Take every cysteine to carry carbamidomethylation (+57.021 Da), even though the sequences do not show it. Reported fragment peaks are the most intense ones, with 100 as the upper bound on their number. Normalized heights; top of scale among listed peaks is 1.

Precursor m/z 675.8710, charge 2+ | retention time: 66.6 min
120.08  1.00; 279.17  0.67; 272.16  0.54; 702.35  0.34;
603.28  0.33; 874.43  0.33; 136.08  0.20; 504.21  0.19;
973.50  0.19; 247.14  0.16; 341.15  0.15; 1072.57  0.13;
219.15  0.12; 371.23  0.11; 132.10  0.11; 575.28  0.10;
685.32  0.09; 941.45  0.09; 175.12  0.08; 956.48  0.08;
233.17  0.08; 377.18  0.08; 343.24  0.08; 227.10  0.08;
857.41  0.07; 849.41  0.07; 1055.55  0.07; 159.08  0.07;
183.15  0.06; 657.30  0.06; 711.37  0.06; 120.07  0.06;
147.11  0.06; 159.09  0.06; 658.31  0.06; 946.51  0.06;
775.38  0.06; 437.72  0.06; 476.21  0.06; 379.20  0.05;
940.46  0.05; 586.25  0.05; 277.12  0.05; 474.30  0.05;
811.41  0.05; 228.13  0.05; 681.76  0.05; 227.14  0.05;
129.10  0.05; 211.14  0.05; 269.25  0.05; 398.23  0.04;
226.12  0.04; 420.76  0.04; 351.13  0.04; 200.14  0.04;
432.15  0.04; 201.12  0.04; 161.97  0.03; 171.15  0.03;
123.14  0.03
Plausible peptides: {"TGLVPENYVVFL": 0.99}
Mods: none
Intensity explained: 71%
Bonds covered: 8 of 11
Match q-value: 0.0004
Order not shown by the fragments: T1-G2, P5-N7
Marked peaks: 120.08 is immonium F | 132.10 is y1 | 136.08 is immonium Y | 159.08 is b2 | 219.15 is int VF-CO | 227.10 is int PE | 247.14 is int VF | 272.16 is b3 | 279.17 is y2 | 341.15 is int PEN | 343.24 is a4 | 371.23 is b4 | 377.18 is int NYV | 504.21 is int PENY | 603.28 is int PENYV | 702.35 is int PENYVV | 711.37 is b7 | 857.41 is b8-NH3 | 874.43 is b8 | 956.48 is b9-NH3 | 973.50 is b9 | 1055.55 is b10-NH3 | 1072.57 is b10

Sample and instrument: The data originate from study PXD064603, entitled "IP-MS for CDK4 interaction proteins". The specimen is from Homo sapiens. The sample: strain: HEK-293T; material: cells; genotype: Flag-CDK4 overexpression; treatment: anti-Flag immunoprecipitation; time: 48 h after transfection; extract: Flag M2-agarose pull-down, SDS-PAGE. Cleavage enzyme: trypsin. The peptide ions were fragmented by HCD; the mass spectrometer was Orbitrap Fusion Lumos.